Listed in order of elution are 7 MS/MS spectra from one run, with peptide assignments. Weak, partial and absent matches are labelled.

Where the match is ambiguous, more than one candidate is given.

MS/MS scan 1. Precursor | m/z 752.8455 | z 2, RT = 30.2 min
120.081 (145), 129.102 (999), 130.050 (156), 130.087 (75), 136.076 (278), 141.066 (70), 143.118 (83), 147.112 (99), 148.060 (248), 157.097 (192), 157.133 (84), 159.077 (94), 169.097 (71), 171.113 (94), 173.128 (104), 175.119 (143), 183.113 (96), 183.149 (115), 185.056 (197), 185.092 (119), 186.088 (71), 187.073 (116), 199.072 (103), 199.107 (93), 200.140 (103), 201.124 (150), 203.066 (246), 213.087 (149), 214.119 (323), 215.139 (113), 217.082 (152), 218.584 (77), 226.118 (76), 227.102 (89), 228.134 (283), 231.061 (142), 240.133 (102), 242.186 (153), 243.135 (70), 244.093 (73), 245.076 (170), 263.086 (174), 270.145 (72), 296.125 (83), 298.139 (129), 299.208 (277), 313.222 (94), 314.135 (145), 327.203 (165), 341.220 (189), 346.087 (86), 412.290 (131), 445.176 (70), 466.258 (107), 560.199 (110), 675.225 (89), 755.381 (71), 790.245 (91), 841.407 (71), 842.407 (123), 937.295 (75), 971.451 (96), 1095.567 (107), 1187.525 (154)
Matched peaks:
* 148.060 = y1
* 263.086 = y2
* 157.097 = b2
* 214.119 = b3
* 327.203 = b4
* 130.050 = y1-H2O
* 245.076 = y2-H2O
* 129.102 = a2
* 299.208 = a4
* 228.134 = int(GGL)
* 296.125 = int(PSE-H2O)
* 314.135 = int(PSE)
* 341.220 = int(GGLL)
* 346.087 = int(DDD)
* 412.290 = int(GLLK)
* 445.176 = int(PSEM)
* 560.199 = int(PSEMD)
* 675.225 = int(PSEMDD)
Top candidate: VGGLLKPSEMDDDE
P(correct): 90%
Matched intensity: 43% | Specificity: one end was not made by the enzyme

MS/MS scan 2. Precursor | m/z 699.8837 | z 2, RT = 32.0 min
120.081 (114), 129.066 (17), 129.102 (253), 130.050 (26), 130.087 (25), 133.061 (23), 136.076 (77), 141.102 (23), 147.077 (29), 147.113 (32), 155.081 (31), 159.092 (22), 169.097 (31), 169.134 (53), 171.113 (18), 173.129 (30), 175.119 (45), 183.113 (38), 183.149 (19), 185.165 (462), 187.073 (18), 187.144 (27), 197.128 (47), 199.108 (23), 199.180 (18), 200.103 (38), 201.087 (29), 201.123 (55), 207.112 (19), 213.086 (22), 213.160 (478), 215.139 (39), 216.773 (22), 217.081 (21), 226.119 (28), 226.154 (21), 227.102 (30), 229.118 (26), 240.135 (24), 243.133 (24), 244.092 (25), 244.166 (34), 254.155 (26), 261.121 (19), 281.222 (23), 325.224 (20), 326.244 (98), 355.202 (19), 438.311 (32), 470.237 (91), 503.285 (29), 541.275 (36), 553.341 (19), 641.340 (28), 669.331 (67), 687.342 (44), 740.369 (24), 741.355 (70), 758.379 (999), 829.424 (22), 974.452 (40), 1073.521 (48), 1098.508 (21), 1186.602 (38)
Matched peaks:
* 758.379 = y7
* 974.452 = y9
* 1073.521 = y10
* 1186.602 = y11
* 213.160 = b2
* 326.244 = b3
* 200.103 = y2-H2O
* 201.087 = y2-NH3
* 740.369 = y7-H2O
* 741.355 = y7-NH3
* 185.165 = a2
* 173.129 = int(VT-CO)
* 183.113 = int(VT-H2O)
* 187.073 = int(DA)
* 201.123 = int(VT)
* 213.086 = int(DP)
* 217.081 = int(TD)
* 470.237 = int(TDPR)
* 541.275 = int(PRTDA)
* 669.331 = int(PRTDAQ)
Top candidate: LVIVTDPRTDAQA
P(correct): 65%
Also possible: other (prob. 35%)

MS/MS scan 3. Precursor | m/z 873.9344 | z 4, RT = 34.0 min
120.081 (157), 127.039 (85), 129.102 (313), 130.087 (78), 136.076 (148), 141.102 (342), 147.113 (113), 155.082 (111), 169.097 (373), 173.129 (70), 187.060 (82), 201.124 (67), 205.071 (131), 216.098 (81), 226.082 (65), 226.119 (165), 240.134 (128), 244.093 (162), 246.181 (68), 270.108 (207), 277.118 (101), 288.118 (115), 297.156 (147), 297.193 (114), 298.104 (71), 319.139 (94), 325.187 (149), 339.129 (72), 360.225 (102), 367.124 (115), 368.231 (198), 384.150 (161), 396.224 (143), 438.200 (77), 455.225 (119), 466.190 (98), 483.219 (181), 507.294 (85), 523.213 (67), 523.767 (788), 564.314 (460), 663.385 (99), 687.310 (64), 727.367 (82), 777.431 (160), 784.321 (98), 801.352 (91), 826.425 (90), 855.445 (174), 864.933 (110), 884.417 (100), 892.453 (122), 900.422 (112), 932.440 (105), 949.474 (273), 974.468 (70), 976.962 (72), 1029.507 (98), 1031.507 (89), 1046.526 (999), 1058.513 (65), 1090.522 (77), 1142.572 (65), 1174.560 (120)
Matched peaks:
* 147.113 = y1
* 246.181 = y2
* 360.225 = y3
* 507.294 = y4
* 564.314 = y5
* 663.385 = y6
* 777.431 = y7
* 892.453 = y8
* 949.474 = y9
* 1046.526 = y10
* 523.767 = y10++
* 169.097 = b2
* 240.134 = b3
* 297.156 = b4
* 396.224 = b5
* 727.367 = b8
* 826.425 = b9
* 974.468 = b18++
* 1174.560 = b22++
* 129.102 = y1-H2O
* 130.087 = y1-NH3
* 932.440 = y9-NH3
* 1029.507 = y10-NH3
* 141.102 = a2
* 368.231 = a5
* 155.082 = int(PG)
* 173.129 = int(VT-CO)
* 201.124 = int(VT)
* 226.119 = int(PAG)
* 270.108 = int(PGD)
* 288.118 = int(TEG)
* 319.139 = int(GFN)
* 325.187 = int(PAGV)
* 384.150 = int(PGDN)
* 483.219 = int(PGDNV)
* 120.081 = Imm-F
Top candidate: APAGVTTEVKSVEM[Oxidation]HHEQLTEGVPGDNVGFNVK
P(correct): 98%
Matched intensity: 72% | Specificity: one end was not made by the enzyme

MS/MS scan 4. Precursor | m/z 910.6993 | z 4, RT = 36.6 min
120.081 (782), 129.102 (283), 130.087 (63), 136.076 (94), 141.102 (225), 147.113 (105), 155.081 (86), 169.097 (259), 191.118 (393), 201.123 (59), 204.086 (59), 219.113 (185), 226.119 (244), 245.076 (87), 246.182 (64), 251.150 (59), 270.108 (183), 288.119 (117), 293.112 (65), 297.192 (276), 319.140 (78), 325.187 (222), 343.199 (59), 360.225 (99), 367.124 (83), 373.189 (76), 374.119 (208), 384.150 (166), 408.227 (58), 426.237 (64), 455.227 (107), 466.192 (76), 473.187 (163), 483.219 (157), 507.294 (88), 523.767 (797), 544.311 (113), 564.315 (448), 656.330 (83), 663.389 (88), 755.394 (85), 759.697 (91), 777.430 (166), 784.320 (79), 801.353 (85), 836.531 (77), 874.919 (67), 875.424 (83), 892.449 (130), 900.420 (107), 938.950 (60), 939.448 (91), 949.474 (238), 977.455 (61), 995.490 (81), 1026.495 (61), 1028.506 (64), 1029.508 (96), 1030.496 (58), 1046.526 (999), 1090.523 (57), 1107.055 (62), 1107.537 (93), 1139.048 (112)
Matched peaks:
* 147.113 = y1
* 246.182 = y2
* 360.225 = y3
* 507.294 = y4
* 564.315 = y5
* 663.389 = y6
* 777.430 = y7
* 892.449 = y8
* 949.474 = y9
* 1046.526 = y10
* 523.767 = y10++
* 219.113 = b2
* 129.102 = y1-H2O
* 130.087 = y1-NH3
* 343.199 = y3-NH3
* 875.424 = y8-NH3
* 1029.508 = y10-NH3
* 1030.496 = y19-NH3++
* 191.118 = a2
* 141.102 = int(AP-CO)
* 155.081 = int(PG)
* 169.097 = int(AP)
* 201.123 = int(VT)
* 226.119 = int(PAG)
* 270.108 = int(PGD)
* 288.119 = int(TEG)
* 319.140 = int(GFN)
* 325.187 = int(PAGV)
* 384.150 = int(PGDN)
* 426.237 = int(PAGVT)
* 483.219 = int(PGDNV)
* 120.081 = Imm-F
Top candidate: FAPAGVTTEVKSVEM[Oxidation]HHEQLTEGVPGDNVGFNVK
P(correct): 85%
Also possible: other (prob. 15%)
Matched intensity: 71% | Specificity: one end was not made by the enzyme

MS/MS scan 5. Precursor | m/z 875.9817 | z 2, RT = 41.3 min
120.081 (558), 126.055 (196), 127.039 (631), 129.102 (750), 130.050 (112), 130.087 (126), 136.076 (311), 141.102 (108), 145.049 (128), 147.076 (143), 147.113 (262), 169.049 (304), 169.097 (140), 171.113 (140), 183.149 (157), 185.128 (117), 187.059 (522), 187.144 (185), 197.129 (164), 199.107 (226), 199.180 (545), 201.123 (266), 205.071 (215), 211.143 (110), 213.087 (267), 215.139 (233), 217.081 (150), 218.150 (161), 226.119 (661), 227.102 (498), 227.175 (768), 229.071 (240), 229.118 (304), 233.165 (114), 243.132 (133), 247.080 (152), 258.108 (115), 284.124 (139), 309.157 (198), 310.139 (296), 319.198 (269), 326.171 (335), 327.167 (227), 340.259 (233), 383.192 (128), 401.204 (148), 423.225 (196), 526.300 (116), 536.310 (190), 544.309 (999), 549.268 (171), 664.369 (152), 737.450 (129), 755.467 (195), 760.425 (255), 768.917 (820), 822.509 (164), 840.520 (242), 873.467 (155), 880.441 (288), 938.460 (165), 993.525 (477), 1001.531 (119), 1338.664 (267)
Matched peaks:
* 147.113 = y1
* 218.150 = y2
* 319.198 = y3
* 544.309 = y5
* 873.467 = y8
* 1001.531 = y9
* 768.917 = y14++
* 215.139 = b2
* 129.102 = y1-H2O
* 130.087 = y1-NH3
* 201.123 = y2-NH3
* 526.300 = y5-H2O
* 197.129 = b2-H2O
* 187.144 = a2
* 309.157 = int(PQT-H2O)
* 310.139 = int(PPD)
* 326.171 = int(PDL)
* 327.167 = int(PQT)
* 423.225 = int(PPDL)
* 536.310 = int(PPDLL)
* 664.369 = int(PPDLLQ)
Top candidate: LTPPDLLQSEIPQTAK
P(correct): 90%
Matched intensity: 36% | Specificity: one end was not made by the enzyme

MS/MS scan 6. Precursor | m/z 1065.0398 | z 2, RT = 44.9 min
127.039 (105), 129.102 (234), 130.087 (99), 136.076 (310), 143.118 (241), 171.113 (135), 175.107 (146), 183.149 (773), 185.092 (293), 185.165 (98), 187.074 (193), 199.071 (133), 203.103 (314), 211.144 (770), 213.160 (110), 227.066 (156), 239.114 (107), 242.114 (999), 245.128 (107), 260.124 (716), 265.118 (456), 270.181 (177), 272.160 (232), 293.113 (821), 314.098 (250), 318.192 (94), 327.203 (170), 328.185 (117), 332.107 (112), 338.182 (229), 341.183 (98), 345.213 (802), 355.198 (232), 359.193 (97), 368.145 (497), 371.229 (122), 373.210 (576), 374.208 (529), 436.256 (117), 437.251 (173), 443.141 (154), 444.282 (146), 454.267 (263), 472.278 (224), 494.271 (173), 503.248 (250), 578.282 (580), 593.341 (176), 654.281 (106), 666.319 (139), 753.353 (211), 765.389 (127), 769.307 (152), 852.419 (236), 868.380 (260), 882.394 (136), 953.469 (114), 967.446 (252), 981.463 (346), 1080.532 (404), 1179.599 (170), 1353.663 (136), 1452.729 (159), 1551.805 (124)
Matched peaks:
* 368.145 = y3
* 578.282 = y5
* 203.103 = b2
* 260.124 = b3
* 373.210 = b4
* 472.278 = b5
* 1353.663 = b14
* 1452.729 = b15
* 1551.805 = b16
* 187.074 = y2-H2O
* 185.092 = b2-H2O
* 242.114 = b3-H2O
* 355.198 = b4-H2O
* 454.267 = b5-H2O
* 175.107 = a2
* 345.213 = a4
* 444.282 = a5
* 270.181 = int(GIV)
* 272.160 = int(TGI)
* 328.185 = int(VLD)
* 338.182 = int(VTH)
* 371.229 = int(TGIV)
* 374.208 = int(PIY)
* 437.251 = int(VTHV)
* 503.248 = int(PIYE)
* 136.076 = Imm-Y
Top candidate: TTGIVLDSGDGVTHVVPIYEG
P(correct): 90%
Matched intensity: 50% | Specificity: one end was not made by the enzyme

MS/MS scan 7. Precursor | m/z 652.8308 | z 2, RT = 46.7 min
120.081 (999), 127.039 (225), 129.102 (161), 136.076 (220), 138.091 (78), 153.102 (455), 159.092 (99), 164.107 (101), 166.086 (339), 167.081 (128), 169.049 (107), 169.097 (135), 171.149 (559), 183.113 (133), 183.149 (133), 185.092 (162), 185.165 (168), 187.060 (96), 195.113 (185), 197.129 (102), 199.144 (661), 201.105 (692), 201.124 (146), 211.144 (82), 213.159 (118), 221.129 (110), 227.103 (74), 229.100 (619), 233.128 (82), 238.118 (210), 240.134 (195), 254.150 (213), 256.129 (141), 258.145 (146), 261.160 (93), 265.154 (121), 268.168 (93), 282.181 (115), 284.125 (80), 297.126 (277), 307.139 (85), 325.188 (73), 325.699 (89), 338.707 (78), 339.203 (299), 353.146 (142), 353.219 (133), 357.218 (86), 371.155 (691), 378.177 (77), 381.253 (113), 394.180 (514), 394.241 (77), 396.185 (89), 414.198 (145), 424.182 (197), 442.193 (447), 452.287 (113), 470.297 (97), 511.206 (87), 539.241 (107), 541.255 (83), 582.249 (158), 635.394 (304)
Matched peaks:
* 166.086 = y1
* 297.126 = y2
* 394.180 = y3
* 199.144 = b2
* 470.297 = b5
* 381.253 = b4-H2O
* 452.287 = b5-H2O
* 171.149 = a2
* 238.118 = int(SAP-H2O)
* 256.129 = int(SAP)
* 284.125 = int(DAP)
* 371.155 = int(PSAD)
* 442.193 = int(PSADA)
* 120.081 = Imm-F
Top candidate: VVISAPSADAPMF
P(correct): 75%
Also possible: other (prob. 25%)

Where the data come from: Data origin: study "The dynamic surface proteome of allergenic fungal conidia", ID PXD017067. Recorded for this sample: organism: Alternaria alternata; material: resting conidia. Proteins were digested with trypsin. MS used: Q Exactive.